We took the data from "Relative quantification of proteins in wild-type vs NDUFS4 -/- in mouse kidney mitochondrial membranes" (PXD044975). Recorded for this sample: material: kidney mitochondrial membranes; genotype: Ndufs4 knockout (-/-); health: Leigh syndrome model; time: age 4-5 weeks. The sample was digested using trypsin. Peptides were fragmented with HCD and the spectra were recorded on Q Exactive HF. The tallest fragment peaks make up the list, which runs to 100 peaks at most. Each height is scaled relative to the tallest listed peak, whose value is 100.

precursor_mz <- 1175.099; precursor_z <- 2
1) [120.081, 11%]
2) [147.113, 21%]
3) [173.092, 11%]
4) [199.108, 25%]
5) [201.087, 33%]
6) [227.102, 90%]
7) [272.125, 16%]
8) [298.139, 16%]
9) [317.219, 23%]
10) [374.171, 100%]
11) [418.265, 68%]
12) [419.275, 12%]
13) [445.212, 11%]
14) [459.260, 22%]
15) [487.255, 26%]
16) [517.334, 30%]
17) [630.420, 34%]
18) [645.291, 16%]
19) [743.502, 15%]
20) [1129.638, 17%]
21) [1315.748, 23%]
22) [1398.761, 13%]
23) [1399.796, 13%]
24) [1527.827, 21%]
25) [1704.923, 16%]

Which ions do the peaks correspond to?
y1+ at 147.113 | y3+ at 317.219 | y4+ at 418.265 | y5+ at 517.334 | y6+ at 630.420 | y7+ at 743.502 | y10+ at 1129.638 | y12+ at 1315.748 | y15+ at 1704.923 | b2+ at 201.087 | b3+ at 272.125 | b6+ at 645.291 | y14-CH4SO+ at 1527.827 | a2+ at 173.092 | int(PE-CO) at 199.108 | int(PE) at 227.102 | int(EAP) at 298.139 | int(PEF) at 374.171 | int(PEFI) at 487.255 | F immonium at 120.081

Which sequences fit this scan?
AEAPEFIEM[+15.9949]SVEQEILVTGIK
Assignment confidence: 99%
Other contenders: none